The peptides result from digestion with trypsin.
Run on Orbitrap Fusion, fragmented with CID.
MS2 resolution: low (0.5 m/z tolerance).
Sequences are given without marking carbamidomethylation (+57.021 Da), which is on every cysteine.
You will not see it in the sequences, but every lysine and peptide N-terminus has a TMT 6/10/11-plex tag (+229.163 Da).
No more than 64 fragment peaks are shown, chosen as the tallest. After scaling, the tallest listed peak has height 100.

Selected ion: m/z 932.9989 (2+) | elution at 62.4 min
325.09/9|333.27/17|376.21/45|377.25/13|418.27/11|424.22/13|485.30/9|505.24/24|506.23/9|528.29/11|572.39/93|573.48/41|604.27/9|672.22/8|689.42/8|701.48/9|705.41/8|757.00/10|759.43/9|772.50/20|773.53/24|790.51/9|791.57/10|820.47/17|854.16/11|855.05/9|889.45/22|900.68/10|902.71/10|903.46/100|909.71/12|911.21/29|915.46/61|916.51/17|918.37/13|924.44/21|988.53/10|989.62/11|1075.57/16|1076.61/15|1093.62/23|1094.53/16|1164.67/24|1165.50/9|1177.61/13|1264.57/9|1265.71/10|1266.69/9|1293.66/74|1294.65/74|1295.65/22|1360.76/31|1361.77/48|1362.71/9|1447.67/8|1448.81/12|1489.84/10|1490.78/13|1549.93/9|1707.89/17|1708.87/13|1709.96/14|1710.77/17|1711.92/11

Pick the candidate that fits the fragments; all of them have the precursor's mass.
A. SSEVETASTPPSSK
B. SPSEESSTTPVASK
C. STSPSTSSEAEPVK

C, which is STSPSTSSEAEPVK.

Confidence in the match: 0.99
Peak annotations: [(376.21, "y(1)"), (572.39, "y(3)"), (701.48, "y(4)"), (772.50, "y(5)"), (988.53, "y(7)"), (1360.76, "y(11)"), (1447.67, "y(12)"), (418.27, "b(2)"), (505.24, "b(3)"), (689.42, "b(5)"), (790.51, "b(6)"), (1093.62, "b(9)"), (1164.67, "b(10)"), (1293.66, "b(11)"), (1489.84, "b(13)"), (1075.57, "y(8) or b(9)-H2O"), (377.25, "y(1) iso1"), (506.23, "b(3) iso1"), (573.48, "y(3) iso1"), (1094.53, "b(9) iso1"), (1165.50, "b(10) iso1"), (1294.65, "b(11) iso1")]